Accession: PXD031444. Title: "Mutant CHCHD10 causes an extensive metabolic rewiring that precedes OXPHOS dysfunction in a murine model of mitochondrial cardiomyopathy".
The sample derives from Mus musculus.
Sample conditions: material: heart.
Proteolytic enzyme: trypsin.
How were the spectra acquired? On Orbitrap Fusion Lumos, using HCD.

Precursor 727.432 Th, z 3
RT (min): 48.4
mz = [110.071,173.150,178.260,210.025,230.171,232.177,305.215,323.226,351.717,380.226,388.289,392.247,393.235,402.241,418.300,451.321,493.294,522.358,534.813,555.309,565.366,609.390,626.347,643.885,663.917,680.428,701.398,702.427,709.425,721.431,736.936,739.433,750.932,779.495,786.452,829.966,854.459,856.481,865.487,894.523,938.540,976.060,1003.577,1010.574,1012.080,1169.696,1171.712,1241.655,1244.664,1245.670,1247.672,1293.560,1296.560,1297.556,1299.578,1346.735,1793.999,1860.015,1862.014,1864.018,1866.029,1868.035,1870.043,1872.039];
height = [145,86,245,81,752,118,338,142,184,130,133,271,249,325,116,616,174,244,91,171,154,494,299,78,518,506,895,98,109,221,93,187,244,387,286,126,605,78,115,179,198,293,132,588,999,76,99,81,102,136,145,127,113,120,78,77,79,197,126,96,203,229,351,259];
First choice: [TMTpro]-SYALDK[TMTpro]DVASAK[TMTpro] (confidence 99%)
Elemental formula: C79[13C]21H165N17[15N]6O29
Calculated mass: 2179.2670 Da
Intensity explained: 45%
Bonds covered: 11 of 11
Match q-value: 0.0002
From protein: Leucine-rich PPR motif-containing protein, mitochondrial (Lrpprc, Q6PB66)
Position in protein: 1325-1336
Organism: Mus musculus
Observed mass: 2179.274 Da
Assigned peaks: b7++ = 701.398, y1+ = 451.321, b5+ = 854.459, y7++ = 663.917, y4+ = 680.428, y3+ = 609.390, y5+ = 779.495, cleaved tag = 305.215, b3+ = 626.347, b9++ = 786.452, b1+ = 392.247, b8++ = 750.932, y2+ = 522.358, y8++ = 721.431, b4+ = 739.433, y6+ = 894.523, b2+ = 555.309, b10++ = 829.966, b11++ = 865.487, b6++ = 643.885, b11-H2O++ = 856.481